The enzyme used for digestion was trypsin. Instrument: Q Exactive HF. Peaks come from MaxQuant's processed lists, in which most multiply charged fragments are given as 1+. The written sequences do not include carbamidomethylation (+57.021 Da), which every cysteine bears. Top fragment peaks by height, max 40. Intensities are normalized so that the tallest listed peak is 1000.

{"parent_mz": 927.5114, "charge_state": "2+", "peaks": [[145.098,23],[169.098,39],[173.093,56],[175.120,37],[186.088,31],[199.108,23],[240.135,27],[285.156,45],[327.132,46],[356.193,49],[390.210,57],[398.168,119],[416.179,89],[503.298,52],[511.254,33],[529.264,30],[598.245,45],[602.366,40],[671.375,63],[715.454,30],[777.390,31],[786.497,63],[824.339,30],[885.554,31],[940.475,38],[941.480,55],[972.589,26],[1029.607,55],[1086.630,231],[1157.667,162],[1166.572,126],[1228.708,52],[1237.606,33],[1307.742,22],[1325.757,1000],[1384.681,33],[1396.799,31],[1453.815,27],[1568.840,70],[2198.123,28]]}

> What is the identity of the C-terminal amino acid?
It is arginine (R).

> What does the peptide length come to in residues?
It has 21 residues.

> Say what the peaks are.
y(1) 175.12
y(4) 390.21
y(5) 503.30
y(6) 602.37
y(7) 715.45
y(9) 885.55
y(10) 972.59
y(11) 1029.61
y(12) 1086.63
y(13) 1157.67
y(14) 1228.71
y(15) 1325.76
y(16) 1396.80
y(17) 1453.82
y(18) 1568.84
b(2) 173.09
b(6) 529.26
y(15)-H2O 1307.74
b(6)-H2O 511.25
a(2) 145.10
internal AP 169.10
internal AGG 186.09
internal APA 240.14

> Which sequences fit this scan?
{"TAIN[+0.9840]GAPAAGGSVALVIGGTR": "99%"}

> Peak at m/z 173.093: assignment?
The peak at m/z 173.093 is the ion b(2), which here means the first 2 residues (TA), charge 1+.

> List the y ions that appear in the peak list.
y1, y4, y5, y6, y7, y9, y10, y11, y12, y13, y14, y15, y16, y17 and y18.

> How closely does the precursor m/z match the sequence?
Using the theoretical m/z of 927.5076, one obtains an error of +4.1 ppm.